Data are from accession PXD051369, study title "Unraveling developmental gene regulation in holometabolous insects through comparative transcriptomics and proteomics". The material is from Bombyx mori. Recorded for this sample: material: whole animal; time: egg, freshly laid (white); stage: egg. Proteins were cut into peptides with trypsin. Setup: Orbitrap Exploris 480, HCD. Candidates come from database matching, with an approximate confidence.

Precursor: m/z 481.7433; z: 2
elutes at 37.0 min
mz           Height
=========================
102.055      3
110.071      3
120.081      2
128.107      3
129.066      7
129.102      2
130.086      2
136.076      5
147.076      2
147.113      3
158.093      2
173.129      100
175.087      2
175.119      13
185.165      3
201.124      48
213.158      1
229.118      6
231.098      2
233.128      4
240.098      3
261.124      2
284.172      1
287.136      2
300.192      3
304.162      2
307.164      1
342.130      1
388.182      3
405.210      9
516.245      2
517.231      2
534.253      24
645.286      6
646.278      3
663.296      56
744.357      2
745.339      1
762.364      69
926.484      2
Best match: SLVEETER (0.99)
PTMs: none | Chemical formula: C39H67N11O17 | Mass error: +0.4 ppm | Share of listed intensity explained: 89% | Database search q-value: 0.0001 | Taxon: Bombyx mori | Observed mass: 961.472 Da
Annotated peaks: 173.129 a2, 762.364 y6, 663.296 y5, 201.124 b2, 534.253 y4, 175.119 y1, 405.210 y3, 645.286 y5-H2O, 229.118 VE internal, 300.192 b3, 102.055 immonium E, 185.165 LV-CO internal, 388.182 y3-NH3, 516.245 y4-H2O, 744.357 y6-H2O, 231.098 ET internal, 287.136 y2-NH3, 517.231 y4-NH3, 158.093 y1-NH3, 304.162 y2, 745.339 y6-NH3, 213.158 LV internal